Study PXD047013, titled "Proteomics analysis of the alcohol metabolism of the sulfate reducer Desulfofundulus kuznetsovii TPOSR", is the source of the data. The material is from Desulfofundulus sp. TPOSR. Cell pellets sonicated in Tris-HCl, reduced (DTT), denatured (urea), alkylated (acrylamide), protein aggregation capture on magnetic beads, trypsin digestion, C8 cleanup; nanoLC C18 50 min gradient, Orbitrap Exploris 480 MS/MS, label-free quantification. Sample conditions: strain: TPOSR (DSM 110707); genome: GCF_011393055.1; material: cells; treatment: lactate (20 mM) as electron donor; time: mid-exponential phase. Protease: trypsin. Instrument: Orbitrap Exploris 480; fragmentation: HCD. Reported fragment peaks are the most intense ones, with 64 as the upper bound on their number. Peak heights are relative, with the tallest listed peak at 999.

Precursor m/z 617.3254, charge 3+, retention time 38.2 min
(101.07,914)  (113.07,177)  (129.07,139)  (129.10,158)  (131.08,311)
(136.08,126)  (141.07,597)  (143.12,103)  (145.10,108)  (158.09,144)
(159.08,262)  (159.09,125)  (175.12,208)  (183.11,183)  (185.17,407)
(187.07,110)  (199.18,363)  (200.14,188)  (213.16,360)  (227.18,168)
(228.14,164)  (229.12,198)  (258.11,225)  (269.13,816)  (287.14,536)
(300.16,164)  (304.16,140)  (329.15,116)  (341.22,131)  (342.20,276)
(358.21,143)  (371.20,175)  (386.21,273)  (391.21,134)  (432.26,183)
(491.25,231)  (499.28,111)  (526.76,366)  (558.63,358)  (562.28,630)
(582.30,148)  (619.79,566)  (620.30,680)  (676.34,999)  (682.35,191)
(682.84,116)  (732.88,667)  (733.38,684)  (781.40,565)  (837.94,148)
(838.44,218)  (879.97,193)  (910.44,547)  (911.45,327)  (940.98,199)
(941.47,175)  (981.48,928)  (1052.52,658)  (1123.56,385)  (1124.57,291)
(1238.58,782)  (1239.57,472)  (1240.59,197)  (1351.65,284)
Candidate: none found